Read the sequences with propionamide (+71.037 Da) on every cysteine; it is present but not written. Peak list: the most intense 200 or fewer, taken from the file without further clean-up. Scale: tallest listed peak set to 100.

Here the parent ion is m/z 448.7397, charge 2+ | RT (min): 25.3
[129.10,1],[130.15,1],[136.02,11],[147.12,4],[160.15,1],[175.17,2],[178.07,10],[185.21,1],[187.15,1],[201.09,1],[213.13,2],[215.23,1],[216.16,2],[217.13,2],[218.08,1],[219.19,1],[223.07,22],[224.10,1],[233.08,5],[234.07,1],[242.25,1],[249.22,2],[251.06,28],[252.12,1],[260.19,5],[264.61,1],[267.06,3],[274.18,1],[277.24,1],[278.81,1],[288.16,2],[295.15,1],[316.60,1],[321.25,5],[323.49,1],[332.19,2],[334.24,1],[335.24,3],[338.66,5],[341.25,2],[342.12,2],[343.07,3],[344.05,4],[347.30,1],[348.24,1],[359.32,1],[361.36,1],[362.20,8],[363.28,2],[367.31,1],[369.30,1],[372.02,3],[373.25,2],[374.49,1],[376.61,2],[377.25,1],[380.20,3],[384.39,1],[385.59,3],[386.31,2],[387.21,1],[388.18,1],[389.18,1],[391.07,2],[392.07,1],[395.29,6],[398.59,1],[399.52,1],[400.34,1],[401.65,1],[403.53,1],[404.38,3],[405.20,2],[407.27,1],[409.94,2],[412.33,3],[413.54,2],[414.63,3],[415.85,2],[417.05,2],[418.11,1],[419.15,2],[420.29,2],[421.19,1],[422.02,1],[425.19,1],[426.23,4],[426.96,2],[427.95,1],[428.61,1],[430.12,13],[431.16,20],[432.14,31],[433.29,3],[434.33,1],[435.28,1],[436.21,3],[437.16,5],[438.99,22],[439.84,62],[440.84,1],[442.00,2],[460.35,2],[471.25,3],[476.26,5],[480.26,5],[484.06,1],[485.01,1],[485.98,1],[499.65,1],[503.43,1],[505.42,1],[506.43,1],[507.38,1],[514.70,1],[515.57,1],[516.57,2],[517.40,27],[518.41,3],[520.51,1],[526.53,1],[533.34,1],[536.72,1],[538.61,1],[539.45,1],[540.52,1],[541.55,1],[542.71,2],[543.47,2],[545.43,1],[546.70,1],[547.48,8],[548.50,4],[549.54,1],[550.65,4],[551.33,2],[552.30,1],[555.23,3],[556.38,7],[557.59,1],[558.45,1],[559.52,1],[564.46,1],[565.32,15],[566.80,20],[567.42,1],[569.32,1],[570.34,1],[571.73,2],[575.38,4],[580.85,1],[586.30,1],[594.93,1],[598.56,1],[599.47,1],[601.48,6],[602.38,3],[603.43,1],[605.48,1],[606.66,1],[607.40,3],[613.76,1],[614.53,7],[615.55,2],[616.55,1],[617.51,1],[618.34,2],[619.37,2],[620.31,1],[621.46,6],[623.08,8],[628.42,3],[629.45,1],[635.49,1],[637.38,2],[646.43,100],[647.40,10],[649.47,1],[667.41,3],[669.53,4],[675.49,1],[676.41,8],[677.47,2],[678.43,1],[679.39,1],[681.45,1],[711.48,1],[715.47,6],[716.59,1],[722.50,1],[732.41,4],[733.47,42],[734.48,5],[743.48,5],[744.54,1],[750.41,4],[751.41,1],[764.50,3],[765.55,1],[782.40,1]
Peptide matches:
* YSEGSLIK [0.99]
Modifications: none
Mass error: -0.3 ppm
Intensity explained: 44%
Observed mass: 895.465 Da
Residues whose order the peaks leave open: S5-L6
Labelled peaks: 646.43 [y6] | 439.84 [parent-H2O(2+)] | 733.47 [y7] | 251.06 [b2] | 517.40 [y5] | 223.07 [a2] | 647.40 [y6+i] | 362.20 [b3-H2O] | 715.47 [y7-H2O] | 734.48 [y7+i] | 260.19 [y2] | 233.08 [b2-H2O] | 437.16 [b4] | 750.41 [b7] | 732.41 [b7-H2O] | 147.12 [y1] | 628.42 [y6-H2O] | 518.41 [y5+i] | 380.20 [b3] | 460.35 [y4] | 619.37 [b6-H2O] | 637.38 [b6] | 363.28 [b3-H2O+i] | 629.45 [y6-H2O+i] | 751.41 [b7+i] | 716.59 [y7-H2O+i]

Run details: Conditions of this sample: run type: fraction series; organism: Methanosaeta and Candidatus Velamenicoccus archaeovorus (enrichment culture); material: cells; medium: methanogenic medium with limonene as carbon source; extract: 10 000 S pellet (10kS cells); fraction: gel slice 02. Digestion enzyme: trypsin. The peptide ions were fragmented by CID; the mass spectrometer was LTQ Orbitrap Velos. Low-resolution MS/MS; allow 0.5 m/z on fragment masses.